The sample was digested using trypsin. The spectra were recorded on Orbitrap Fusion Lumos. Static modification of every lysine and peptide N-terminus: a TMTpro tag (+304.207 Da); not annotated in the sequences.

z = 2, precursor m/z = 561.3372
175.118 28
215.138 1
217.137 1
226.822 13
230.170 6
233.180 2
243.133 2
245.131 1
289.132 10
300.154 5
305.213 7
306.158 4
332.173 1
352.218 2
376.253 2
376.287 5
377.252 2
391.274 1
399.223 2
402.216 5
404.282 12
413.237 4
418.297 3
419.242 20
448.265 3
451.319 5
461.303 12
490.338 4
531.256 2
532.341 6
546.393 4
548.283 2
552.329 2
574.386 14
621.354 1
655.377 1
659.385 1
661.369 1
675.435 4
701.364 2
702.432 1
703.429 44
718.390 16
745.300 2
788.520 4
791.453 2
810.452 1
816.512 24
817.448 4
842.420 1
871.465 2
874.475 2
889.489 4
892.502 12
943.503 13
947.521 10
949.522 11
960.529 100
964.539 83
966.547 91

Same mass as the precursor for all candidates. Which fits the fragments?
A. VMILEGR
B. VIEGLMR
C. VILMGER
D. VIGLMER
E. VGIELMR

E, VGIELMR. Count the b and y ions that match: 3 for A, 7 for B, 3 for C, 5 for D and 11 for E.

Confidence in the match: confident
Fragment assignments:
* 175.118 = y1
* 306.158 = y2
* 419.242 = y3
* 548.283 = y4
* 661.369 = y5
* 718.390 = y6
* 404.282 = b1
* 461.303 = b2
* 574.386 = b3
* 703.429 = b4
* 816.512 = b5
* 289.132 = y2-NH3
* 402.216 = y3-NH3
* 531.256 = y4-NH3
* 701.364 = y6-NH3
* 376.287 = a1
* 546.393 = a3
* 675.435 = a4
* 788.520 = a5
* 552.329 = parent-H2O²⁺
* 300.154 = int(GIE)
* 413.237 = int(GIEL)
* 305.213 = tag ion